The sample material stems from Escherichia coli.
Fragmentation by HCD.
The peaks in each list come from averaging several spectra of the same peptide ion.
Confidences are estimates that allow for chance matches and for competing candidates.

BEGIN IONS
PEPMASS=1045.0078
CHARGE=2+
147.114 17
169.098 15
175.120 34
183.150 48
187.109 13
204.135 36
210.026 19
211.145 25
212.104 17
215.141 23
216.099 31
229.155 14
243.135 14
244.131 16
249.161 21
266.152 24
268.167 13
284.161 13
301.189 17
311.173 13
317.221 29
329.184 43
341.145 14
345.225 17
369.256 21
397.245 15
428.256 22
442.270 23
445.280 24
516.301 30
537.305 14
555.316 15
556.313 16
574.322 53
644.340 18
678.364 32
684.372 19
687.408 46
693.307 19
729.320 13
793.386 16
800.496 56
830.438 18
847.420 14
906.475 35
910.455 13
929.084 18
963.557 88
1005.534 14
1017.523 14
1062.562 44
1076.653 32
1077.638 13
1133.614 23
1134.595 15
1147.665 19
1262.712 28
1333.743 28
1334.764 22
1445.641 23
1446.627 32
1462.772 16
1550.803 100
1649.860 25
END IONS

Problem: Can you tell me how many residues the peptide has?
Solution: A total of 19 residues.

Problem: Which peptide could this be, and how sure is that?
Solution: DNGPNEEADALYLIEQLGK
Estimated probability: 99%

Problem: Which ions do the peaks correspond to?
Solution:
  147.114 y1
  204.135 y2
  317.221 y3
  445.280 y4
  574.322 y5
  687.408 y6
  800.496 y7
  963.557 y8
  1262.712 y11
  1333.743 y12
  187.109 y2-NH3
  428.256 y4-NH3
  556.313 y5-H2O
  341.145 internal-PNE
  1334.764 y12+i

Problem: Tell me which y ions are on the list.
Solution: y1, y2, y3, y4, y5, y6, y7, y8, y11 and y12.

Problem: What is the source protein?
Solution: N-ethylmaleimide reductase (nemA, P77258), residues 245 to 263.

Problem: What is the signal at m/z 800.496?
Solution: m/z: 800.496 | Ion: y7 | Description: the last 7 residues (LIEQLGK), charge 1+